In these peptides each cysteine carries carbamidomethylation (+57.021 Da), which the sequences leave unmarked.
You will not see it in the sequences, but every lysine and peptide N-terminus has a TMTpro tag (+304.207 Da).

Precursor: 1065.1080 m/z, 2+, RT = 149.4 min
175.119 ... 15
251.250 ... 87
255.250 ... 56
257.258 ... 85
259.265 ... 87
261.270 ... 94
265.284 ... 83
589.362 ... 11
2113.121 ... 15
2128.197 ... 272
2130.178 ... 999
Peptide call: GQVPGFTPGLAILQVGDR
Match confidence: toss-up
Observed mass: 2128.201 Da
Annotation: y1 175.12, b3 589.36

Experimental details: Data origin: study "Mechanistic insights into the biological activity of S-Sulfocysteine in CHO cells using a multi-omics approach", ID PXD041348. Species: Cricetulus griseus. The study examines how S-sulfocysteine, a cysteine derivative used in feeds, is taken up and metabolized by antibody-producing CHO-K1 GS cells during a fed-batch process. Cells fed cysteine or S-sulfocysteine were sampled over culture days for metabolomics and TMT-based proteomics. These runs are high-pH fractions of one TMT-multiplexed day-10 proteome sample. Sample details: run type: fraction series; strain: CHO-K1 GS; material: cells; extract: tryptic peptides, high pH reversed-phase fraction; fraction: fraction 4. The protease here was trypsin. Tandem mass spectra were obtained on timsTOF Pro.